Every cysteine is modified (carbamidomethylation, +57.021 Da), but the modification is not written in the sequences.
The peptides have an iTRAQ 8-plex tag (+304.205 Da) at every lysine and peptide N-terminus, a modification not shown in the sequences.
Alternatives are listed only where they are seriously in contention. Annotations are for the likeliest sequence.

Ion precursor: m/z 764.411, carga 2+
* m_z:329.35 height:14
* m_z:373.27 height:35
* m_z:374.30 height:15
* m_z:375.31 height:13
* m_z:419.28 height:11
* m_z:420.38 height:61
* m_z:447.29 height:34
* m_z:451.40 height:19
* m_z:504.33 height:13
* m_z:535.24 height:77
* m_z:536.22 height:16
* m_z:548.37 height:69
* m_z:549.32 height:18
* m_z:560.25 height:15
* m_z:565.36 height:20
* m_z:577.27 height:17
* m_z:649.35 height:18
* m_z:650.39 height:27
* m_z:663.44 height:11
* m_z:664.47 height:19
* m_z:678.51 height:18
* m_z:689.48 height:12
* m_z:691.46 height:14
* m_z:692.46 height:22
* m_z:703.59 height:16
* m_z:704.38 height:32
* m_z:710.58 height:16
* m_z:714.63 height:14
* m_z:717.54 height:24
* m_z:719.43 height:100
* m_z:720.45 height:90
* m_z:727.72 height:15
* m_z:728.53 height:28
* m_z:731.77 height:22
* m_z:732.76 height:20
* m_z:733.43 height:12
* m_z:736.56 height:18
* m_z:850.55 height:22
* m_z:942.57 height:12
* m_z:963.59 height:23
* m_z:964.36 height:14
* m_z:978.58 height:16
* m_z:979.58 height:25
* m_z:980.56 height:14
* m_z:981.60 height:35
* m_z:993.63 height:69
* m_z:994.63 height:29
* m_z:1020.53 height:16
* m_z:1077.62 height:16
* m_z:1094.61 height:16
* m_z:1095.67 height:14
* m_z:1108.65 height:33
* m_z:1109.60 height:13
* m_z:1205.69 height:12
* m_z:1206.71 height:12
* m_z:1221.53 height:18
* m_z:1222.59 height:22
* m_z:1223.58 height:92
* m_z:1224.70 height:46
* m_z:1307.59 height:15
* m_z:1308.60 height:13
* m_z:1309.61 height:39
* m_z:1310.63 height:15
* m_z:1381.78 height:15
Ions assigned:
451.40	y1
565.36	y3
678.51	y4
993.63	y7
1108.65	y8
420.38	b1
535.24	b2
649.35	b3
736.56	b4
850.55	b5
963.59	b6
1020.53	b7
1077.62	b8
548.37	y3-NH3
719.43	b4-NH3
536.22	b2 13C
549.32	y3-NH3 13C
994.63	y7 13C
1109.60	y8 13C
Putative peptide: DDNSNLGGK [high, 99%]
Matched intensity: 39%

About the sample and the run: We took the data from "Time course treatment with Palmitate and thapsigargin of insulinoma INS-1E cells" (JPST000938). The specimen is from Rattus rattus. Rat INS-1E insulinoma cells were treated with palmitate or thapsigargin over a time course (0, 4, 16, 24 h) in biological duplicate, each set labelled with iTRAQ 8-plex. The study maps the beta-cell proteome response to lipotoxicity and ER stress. Sample conditions: material: INS-1E insulinoma cells; strain: INS-1E. The protein sample was treated with trypsin for digestion. The spectra come from LTQ Orbitrap Velos, and fragmentation was by CID. Fragment masses are of low resolution, good to about 0.5 m/z.